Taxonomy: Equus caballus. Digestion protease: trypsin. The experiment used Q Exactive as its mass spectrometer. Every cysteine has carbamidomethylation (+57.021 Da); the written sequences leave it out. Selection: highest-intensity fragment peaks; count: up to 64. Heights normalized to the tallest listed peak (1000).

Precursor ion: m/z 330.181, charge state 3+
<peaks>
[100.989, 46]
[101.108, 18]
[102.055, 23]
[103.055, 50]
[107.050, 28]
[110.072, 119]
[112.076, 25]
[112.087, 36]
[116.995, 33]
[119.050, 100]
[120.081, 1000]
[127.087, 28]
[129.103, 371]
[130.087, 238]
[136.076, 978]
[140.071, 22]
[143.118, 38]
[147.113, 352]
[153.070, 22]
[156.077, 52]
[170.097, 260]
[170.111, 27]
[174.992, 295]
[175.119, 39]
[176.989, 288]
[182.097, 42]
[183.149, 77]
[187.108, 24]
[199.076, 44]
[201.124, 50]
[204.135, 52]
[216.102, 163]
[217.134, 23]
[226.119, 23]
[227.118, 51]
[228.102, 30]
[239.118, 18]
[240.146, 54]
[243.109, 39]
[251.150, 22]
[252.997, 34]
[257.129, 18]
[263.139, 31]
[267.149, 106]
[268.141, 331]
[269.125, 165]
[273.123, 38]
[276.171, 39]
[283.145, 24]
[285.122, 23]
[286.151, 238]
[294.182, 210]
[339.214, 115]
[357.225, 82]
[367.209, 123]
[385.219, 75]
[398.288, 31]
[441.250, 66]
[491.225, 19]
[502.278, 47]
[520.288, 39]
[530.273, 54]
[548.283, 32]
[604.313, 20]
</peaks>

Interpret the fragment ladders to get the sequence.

In neutral form, the 3+ precursor at m/z 330.181 has a mass of 987.521 Da.

y ions read from the C-terminal end; the starting point is water plus a proton (19.018):
y1 147.113: +128.095 = K
y2 294.182: +147.069 = F
y3 441.250: +147.068 = F
y4 604.313: +163.063 = Y
The whole peptide (MH+) lies 384.22 above the last y ion, matching an unresolved gap

Here is the b series, read from the N-terminus and starting from a proton (1.007):
b2 286.151: +285.144 = possibly E + R, or V + W
b3 385.219: +99.068 = V
b4 548.283: +163.064 = Y
Last b -> MH+ - H2O (whole peptide): 422.23 = an unresolved gap

From these steps alone: [285.144]VYFFK.

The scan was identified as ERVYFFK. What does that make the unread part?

285.144 Da is ER, whose residues add up to 285.144.
Its calculated mass is 987.518 Da, and the precursor gives 987.521.

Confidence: 99%
Annotated peaks:
* 101.108 = K immonium
* 102.055 = a1
* 112.087 = R-NH3 immonium
* 120.081 = F immonium
* 129.103 = y1-H2O
* 130.087 = y1-NH3
* 136.076 = Y immonium
* 147.113 = y1
* 263.139 = internal-VY
* 268.141 = b2-H2O
* 269.125 = b2-NH3
* 276.171 = y2-H2O
* 286.151 = b2
* 294.182 = y2
* 357.225 = a3
* 367.209 = b3-H2O
* 385.219 = b3
* 441.250 = y3
* 520.288 = a4
* 530.273 = b4-H2O
* 548.283 = b4
* 604.313 = y4